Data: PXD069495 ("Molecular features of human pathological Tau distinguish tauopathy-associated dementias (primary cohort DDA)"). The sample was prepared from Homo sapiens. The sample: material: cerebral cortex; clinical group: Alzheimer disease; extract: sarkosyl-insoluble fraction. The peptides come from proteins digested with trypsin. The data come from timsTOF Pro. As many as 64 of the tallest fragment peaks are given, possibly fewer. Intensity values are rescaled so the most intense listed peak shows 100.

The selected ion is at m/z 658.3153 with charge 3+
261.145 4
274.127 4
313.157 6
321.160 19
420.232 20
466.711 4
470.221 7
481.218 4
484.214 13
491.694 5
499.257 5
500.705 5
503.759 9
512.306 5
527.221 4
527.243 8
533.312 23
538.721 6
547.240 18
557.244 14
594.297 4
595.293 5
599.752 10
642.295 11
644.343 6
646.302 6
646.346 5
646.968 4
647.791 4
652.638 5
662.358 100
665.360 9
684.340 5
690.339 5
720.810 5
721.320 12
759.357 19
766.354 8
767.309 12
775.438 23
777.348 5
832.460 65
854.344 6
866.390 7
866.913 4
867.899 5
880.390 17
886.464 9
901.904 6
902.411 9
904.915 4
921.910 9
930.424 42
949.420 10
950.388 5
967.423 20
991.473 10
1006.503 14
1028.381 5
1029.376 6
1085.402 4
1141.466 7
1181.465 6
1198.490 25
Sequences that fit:
  IGAQSHGDNSC[Propionamide]GIEIVC[Propionamide]K, probability 0.99
Modified residues: propionamide on C11 and propionamide on C17
Elemental formula: C80H133N25O29S2
Theoretical neutral mass: 1971.9142 Da
Matched intensity: 68%
Bond coverage: 13 of 17
Taxon: Homo sapiens
Neutral mass: 1971.924 Da
Interpreted peaks:
261.145 4 ?
274.127 4 ?
313.157 6 ?
321.160 19 y2+
420.232 20 y3+
466.711 4 ?
470.221 7 ?
481.218 4 ?
484.214 13 b10++
491.694 5 ?
499.257 5 ?
500.705 5 ?
503.759 9 y8++
512.306 5 ?
527.221 4 ?
527.243 8 ?
533.312 23 y4+
538.721 6 ?
547.240 18 ?
557.244 14 ?
594.297 4 b6+
595.293 5 y10-H2O++
599.752 10 b12++
642.295 11 ?
644.343 6 y5-H2O+
646.302 6 ?
646.346 5 ?
646.968 4 ?
647.791 4 ?
652.638 5 precursor-NH3+++
662.358 100 y5+
665.360 9 ?
684.340 5 ?
690.339 5 ?
720.810 5 b14++
721.320 12 ?
759.357 19 ?
766.354 8 b8+
767.309 12 ?
775.438 23 y6+
777.348 5 b15++
832.460 65 y7+
854.344 6 ?
866.390 7 y15++
866.913 4 ?
867.899 5 ?
880.390 17 b9+
886.464 9 ?
901.904 6 y16++
902.411 9 y16++ isotope
904.915 4 b17-H2O++
921.910 9 y17-NH3++
930.424 42 y17++
949.420 10 b10-H2O+
950.388 5 b10-NH3+
967.423 20 b10+
991.473 10 ?
1006.503 14 y8+
1028.381 5 ?
1029.376 6 ?
1085.402 4 ?
1141.466 7 b11+
1181.465 6 b12-NH3+
1198.490 25 b12+